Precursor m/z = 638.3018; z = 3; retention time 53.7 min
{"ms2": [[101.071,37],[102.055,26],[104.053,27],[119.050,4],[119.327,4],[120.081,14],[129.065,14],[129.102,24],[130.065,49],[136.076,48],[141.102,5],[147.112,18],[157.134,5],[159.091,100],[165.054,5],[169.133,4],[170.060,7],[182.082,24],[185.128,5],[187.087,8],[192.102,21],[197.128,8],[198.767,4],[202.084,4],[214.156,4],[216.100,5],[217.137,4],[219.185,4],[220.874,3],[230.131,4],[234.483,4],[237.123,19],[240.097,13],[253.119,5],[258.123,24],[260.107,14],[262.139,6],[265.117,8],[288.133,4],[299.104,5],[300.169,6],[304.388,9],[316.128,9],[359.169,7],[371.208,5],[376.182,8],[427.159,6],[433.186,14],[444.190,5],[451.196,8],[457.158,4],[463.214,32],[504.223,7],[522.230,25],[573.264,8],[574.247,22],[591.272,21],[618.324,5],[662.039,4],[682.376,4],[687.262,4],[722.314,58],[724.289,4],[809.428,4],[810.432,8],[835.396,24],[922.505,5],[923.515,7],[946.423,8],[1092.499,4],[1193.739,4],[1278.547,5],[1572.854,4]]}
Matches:
1) YTWAIWEQIMQSNDK (99%)
Molecular formula: C87H125N21O26S
Cleavages seen: 11 of 14
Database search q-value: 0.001
From protein: Eukaryotic translation initiation factor 4E (PCOR1329_LOCUS41803, A0ABN9TS45)
Order taken from the database: Y1-T2, I5-W6, E7-Q8
Peak annotations: [(159.091, "imm W"), (722.314, "y(6)"), (136.076, "imm Y"), (101.071, "imm Q"), (463.214, "y(4)"), (104.053, "imm M"), (102.055, "imm E"), (522.230, "b(4)"), (835.396, "y(7)"), (129.102, "y(1)-H2O"), (258.123, "internal-WA"), (574.247, "y(5)-NH3"), (591.272, "y(5)"), (237.123, "a(2)"), (147.112, "y(1)"), (433.186, "b(3)-H2O"), (260.107, "internal-MQ"), (316.128, "internal-WE"), (376.182, "y(3)"), (573.264, "y(5)-H2O"), (946.423, "y(8)-NH3"), (451.196, "b(3)"), (265.117, "b(2)"), (359.169, "internal-TWA"), (504.223, "b(4)-H2O"), (262.139, "y(2)"), (300.169, "internal-IW"), (444.190, "internal-WEQ"), (371.208, "internal-WAI"), (157.134, "internal-AI-CO"), (185.128, "internal-AI"), (1092.499, "y(9)"), (288.133, "internal-TW")]

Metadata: The sample is from Prorocentrum donghaiense. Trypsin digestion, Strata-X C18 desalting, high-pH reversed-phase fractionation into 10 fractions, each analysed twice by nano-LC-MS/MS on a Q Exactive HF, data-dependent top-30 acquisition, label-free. Conditions of this sample: material: cells (field phytoplankton); setting: coastal sea, dinoflagellate bloom area; extract: tryptic peptides, high-pH reversed-phase fraction. Protease: trypsin. Which instrument and fragmentation? Q Exactive HF and HCD.